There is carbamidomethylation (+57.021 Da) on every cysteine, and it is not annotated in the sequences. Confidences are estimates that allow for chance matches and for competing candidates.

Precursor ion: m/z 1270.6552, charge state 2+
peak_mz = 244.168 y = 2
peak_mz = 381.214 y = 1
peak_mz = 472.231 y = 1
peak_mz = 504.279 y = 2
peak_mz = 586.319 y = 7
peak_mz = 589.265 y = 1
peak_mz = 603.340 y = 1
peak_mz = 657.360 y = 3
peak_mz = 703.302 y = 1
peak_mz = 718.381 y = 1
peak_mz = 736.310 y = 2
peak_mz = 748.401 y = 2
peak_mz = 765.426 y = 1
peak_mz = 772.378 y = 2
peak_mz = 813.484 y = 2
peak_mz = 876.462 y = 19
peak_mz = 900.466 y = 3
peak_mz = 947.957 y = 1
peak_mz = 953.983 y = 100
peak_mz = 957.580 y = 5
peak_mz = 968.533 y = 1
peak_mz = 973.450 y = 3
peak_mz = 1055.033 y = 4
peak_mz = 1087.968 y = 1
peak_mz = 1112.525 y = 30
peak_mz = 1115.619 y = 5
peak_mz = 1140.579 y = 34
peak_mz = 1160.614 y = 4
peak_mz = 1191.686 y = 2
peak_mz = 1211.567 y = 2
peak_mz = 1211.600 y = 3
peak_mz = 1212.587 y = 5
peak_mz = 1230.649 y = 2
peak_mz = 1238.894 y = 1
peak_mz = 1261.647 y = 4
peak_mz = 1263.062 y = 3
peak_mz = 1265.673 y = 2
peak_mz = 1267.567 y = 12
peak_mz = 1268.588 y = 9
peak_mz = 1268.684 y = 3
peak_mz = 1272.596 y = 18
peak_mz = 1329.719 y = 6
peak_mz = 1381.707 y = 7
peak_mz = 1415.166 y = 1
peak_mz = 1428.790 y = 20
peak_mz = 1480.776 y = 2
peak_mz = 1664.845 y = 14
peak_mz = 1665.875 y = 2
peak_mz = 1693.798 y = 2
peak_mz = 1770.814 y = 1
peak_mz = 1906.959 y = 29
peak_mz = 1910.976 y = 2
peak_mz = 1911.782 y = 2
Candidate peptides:
1. LFPGLYGQPSVAVVPDQDAPSSAPK [0.99]
Mods: none
Elemental formula: C116H178N28O36
Calculated monoisotopic mass: 2539.2959 Da
Precursor mass error: -0.0 ppm
Intensity explained: 41%
Neutral mass: 2539.296 Da
Stretches of unproven order: L1-F2, P3-G7, P9-S10, P15-Q17, P20-A23, P24-K25
Identified fragments: 244.168 y_2 | 472.231 y_5-NH3 | 586.319 y_6 | 657.360 y_7 | 748.401 b_7 | 772.378 y_8 | 876.462 b_8 | 1055.033 y_21-NH3²⁺ | 1112.525 y_11 | 1140.579 y_23²⁺ | 1211.600 y_12 | 1230.649 b_12 | 1261.647 parent-H2O²⁺ | 1329.719 b_13 | 1381.707 y_14 | 1428.790 b_14 | 1480.776 y_15 | 1664.845 y_17

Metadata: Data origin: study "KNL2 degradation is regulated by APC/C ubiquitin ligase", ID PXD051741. Sampled organism(s): Arabidopsis thaliana. Sample conditions: extract: IgG bead affinity purification, in-gel tryptic digest. Digestion: trypsin. The spectra were recorded on maXis.